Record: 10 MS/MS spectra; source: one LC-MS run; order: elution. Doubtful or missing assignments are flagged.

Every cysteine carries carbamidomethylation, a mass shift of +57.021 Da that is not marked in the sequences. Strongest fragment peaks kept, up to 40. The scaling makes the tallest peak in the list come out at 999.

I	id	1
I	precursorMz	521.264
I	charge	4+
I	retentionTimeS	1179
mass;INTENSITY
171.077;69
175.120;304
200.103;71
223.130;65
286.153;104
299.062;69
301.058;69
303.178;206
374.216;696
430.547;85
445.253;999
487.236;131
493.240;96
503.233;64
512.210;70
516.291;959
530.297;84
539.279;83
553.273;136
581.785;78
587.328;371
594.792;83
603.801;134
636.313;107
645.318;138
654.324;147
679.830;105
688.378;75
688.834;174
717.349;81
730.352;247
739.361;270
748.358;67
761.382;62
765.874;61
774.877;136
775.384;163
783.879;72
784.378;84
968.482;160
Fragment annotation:
y1 +R: 175.120
y2 +Q: 303.178
y3 +A: 374.216
y4 +A: 445.253
y4(2+): 223.130
y5 +A: 516.291
y6 +A: 587.328
y7 +T: 688.378
b6: 530.297
b10: 968.482
b11(2+) +H: 553.273
b12(2+) +T: 603.801
b13(2+) +T: 654.324
b15(2+) +ST: 748.358
b16(2+) +A: 783.879
y2-NH3: 286.153
y14-H2O(2+): 717.349
b12-H2O(2+): 594.792
b13-H2O(2+): 645.318
b14-H2O(2+): 688.834
b15-H2O(2+): 739.361
b16-H2O(2+): 774.877
internal AQ: 200.103
b16-H2O(2+)+i: 775.384
b16(2+)+i: 784.378
Shortlist: {"KGVSSATEAHHTTSTAAAAQR": "99%"}
PTMs: none
Matched intensity: 81%
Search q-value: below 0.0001

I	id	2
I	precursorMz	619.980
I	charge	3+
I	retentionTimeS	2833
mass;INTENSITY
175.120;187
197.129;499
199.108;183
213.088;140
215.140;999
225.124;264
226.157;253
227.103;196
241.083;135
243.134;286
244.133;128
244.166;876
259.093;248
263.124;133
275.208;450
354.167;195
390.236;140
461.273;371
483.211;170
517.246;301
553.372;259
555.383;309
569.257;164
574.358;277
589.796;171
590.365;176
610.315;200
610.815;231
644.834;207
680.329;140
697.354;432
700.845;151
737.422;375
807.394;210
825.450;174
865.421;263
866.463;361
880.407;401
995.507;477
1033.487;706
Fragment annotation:
y2 +PK: 244.166
y7: 807.394
y9 +PE: 1033.487
y9(2+): 517.246
y15(2+): 865.421
b2 +KP: 226.157
b6: 697.354
b7 +K: 825.450
b4-NH3(2+): 227.103
b6-NH3: 680.329
internal PEDNL: 569.257
Shortlist: {"KPEDNLKPEGEFETPK": "90%"}
PTMs: none
Matched intensity: 31%
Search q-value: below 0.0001
Looks chimeric with: ELEEYIADKK/2 at m/z 619.32, with b2 243.134, y2 275.208, y3 390.236, y4 461.273, y5 574.358, y6 737.422, y7 866.463, y8 995.507

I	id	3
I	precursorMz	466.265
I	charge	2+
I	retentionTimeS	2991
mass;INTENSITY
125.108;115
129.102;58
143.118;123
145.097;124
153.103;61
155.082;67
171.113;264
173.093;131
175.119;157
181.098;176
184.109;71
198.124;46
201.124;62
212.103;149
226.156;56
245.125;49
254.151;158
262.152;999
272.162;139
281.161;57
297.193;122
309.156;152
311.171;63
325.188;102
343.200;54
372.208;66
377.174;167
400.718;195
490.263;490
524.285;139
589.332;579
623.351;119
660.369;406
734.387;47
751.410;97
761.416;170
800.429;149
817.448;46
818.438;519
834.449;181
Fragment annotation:
y1 +R: 175.119
y2 +S: 262.152
y4 +LD: 490.263
y5 +V: 589.332
y6 +A: 660.369
y7 +T: 761.416
y8 +G: 818.438
b2 +LG: 171.113
b3 +T: 272.162
b4 +A: 343.200
y2-NH3: 245.125
y7-H2O(2+): 372.208
y8-H2O: 800.429
y8-H2O(2+): 400.718
b2-H2O: 153.103
b3-H2O: 254.151
b4-H2O: 325.188
a2: 143.118
internal TA-CO: 145.097
internal TA-H2O: 155.082
internal TA: 173.093
Shortlist: {"LGTAVLDSR": "99%"}
PTMs: none
Matched intensity: 72%
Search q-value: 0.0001
Taxon: Bombyx mori

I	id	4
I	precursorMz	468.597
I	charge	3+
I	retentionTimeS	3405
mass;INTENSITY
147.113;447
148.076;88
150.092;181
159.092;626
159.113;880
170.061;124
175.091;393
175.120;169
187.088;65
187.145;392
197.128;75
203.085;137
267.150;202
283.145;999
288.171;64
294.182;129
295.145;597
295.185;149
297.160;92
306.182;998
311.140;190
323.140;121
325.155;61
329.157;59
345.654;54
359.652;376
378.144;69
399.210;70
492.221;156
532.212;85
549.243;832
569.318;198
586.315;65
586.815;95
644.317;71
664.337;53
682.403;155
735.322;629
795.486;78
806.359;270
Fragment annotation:
y1 +R: 175.120
y3 +SH: 399.210
y5 +GL: 569.318
y6 +L: 682.403
y7 +L: 795.486
y10-NH3(2+): 586.815
b2-H2O: 197.128
a2: 187.145
Shortlist: {"TLQEHLLGLSHR": "90%"}
PTMs: none
Matched intensity: 12%
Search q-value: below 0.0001
Taxon: Bombyx mori

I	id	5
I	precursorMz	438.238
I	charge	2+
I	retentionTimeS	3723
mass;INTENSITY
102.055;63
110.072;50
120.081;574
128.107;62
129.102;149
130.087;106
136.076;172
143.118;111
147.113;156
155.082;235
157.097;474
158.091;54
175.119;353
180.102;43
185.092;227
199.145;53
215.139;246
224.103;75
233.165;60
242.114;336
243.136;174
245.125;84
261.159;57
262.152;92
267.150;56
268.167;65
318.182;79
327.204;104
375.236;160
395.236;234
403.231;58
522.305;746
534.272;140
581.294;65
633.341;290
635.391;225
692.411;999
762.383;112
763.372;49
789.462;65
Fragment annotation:
y1 +R: 175.119
y3 +LD: 403.231
y4 +M: 534.272
y5 +V: 633.341
y6 +E: 762.383
b2 +LE: 243.136
y1-NH3: 158.091
a2: 215.139
immonium E: 102.055
Shortlist: {"LEVMLDR": "99%"}
PTMs: none
Matched intensity: 20%
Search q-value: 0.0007

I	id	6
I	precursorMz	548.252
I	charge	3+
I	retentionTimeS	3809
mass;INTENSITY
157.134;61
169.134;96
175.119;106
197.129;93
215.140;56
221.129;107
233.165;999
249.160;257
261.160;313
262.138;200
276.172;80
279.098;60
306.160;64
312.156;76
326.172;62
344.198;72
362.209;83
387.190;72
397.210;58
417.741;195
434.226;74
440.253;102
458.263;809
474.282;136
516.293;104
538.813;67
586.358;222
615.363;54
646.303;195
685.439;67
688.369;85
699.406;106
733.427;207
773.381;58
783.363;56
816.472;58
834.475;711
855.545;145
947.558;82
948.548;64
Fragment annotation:
y4: 434.226
y6 +PD: 646.303
y7 +H: 783.363
a2: 249.160
Shortlist: {"YLYDSAFHPDTGEK": "60%", "something unlisted": "40%"}
Looks chimeric with: FLTFKPVDK/2 at m/z 547.82, with b2 261.160, y2 262.138, b3 362.209, y4 458.263, y5 586.358, y6 733.427, y7 834.475, y8 947.558

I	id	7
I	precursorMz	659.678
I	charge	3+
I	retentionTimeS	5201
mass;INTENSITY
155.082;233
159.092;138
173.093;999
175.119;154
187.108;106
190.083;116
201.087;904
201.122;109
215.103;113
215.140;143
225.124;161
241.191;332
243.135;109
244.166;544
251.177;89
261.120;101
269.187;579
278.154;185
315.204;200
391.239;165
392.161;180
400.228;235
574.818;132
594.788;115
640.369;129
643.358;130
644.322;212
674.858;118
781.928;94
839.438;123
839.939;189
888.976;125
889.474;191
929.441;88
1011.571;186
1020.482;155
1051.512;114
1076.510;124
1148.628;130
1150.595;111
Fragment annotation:
y2 +MK: 278.154
y3 +L: 391.239
y9: 1011.571
y10 +H: 1148.628
y10(2+): 574.818
y12(2+) +AE: 674.858
y14(2+) +TL: 781.928
y15(2+) +D: 839.438
y16(2+) +V: 888.976
b2 +AE: 201.087
a2: 173.093
y15(2+)+i: 839.939
y16(2+)+i: 889.474
Shortlist: {"AEVDTLAEHGIDVHVLMK": "90%"}
PTMs: none
Matched intensity: 42%
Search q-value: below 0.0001
Taxon: Bombyx mori

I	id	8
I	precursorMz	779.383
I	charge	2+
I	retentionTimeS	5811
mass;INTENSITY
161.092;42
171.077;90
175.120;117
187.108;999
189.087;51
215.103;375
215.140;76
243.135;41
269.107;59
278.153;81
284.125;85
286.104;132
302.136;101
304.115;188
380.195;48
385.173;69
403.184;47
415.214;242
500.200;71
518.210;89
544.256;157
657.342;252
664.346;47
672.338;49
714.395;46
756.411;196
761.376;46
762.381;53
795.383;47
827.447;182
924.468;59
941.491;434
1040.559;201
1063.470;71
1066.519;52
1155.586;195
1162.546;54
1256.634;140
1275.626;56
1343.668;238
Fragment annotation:
y2 +MK: 278.153
y3 +H: 415.214
y4 +E: 544.256
y5 +L: 657.342
y6 +V: 756.411
y7 +A: 827.447
y8 +N: 941.491
y9 +V: 1040.559
y10 +D: 1155.586
y11 +T: 1256.634
y12 +S: 1343.668
y12(2+): 672.338
b2 +DV: 215.103
b3 +S: 302.136
b4 +T: 403.184
b5 +D: 518.210
y8-NH3: 924.468
b3-H2O: 284.125
b4-H2O: 385.173
b5-H2O: 500.200
a2: 187.108
internal ST-CO: 161.092
internal ST-H2O: 171.077
internal ST: 189.087
internal LE-CO: 215.140
internal LE: 243.135
internal HM: 269.107
internal STD-H2O: 286.104
internal STD: 304.115
internal LEH: 380.195
Shortlist: {"DVSTDVNAVLEHMK": "99%"}
PTMs: none
Matched intensity: 89%
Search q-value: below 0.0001
Taxon: Bombyx mori

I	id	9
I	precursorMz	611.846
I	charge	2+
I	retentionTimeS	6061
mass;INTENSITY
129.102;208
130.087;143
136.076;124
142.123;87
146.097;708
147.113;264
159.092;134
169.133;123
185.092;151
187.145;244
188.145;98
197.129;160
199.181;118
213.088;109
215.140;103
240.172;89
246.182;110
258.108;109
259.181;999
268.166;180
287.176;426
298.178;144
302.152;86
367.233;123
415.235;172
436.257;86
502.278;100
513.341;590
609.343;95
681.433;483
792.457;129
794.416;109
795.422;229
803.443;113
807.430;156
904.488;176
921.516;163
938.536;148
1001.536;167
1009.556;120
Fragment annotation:
y1 +K: 147.113
y2 +V: 246.182
y6: 794.416
b2 +IT: 215.140
y1-H2O: 129.102
y1-NH3: 130.087
b2-H2O: 197.129
b3-H2O: 298.178
a2: 187.145
immonium W: 159.092
Shortlist: {"ITTLWTNFVK": "90%"}
PTMs: none
Matched intensity: 20%
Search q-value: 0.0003
Taxon: Bombyx mori

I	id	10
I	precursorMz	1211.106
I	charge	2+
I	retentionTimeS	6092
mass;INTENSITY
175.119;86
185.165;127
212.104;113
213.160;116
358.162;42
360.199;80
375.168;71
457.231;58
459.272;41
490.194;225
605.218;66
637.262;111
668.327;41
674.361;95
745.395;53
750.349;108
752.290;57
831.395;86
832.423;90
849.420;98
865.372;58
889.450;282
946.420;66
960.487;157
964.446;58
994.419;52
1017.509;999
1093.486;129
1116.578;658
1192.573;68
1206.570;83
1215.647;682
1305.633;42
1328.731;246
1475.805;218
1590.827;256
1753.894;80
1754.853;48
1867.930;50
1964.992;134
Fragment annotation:
y1 +R: 175.119
y3 +AN: 360.199
y4 +V: 459.272
y7 +GSA: 674.361
y8 +A: 745.395
y9 +S: 832.423
y10 +G: 889.450
y11 +A: 960.487
y12 +G: 1017.509
y13 +V: 1116.578
y14 +V: 1215.647
y15 +I: 1328.731
y16 +F: 1475.805
y17 +D: 1590.827
y18 +Y: 1753.894
y19 +N: 1867.930
y20 +P: 1964.992
b2 +VL: 213.160
b4 +ED: 457.231
b6 +PN: 668.327
b7 +Y: 831.395
b8 +D: 946.420
b9 +F: 1093.486
b10 +I: 1206.570
b11 +V: 1305.633
a2: 185.165
internal PN: 212.104
internal LED: 358.162
internal PNY: 375.168
internal DPNY: 490.194
internal PNYDF: 637.262
internal PNYDFI: 750.349
Shortlist: {"VLEDPNYDFIVVGAGSAGSAVANR": "99%"}
PTMs: none
Matched intensity: 92%
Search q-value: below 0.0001
Taxon: Bombyx mori

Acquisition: The sample was taken from Bombyx mori. Sample details: material: whole animal; time: pupa, day 3 post-pupation; stage: pupa. Digestion was done with trypsin. MS/MS on Orbitrap Exploris 480, fragmentation by HCD.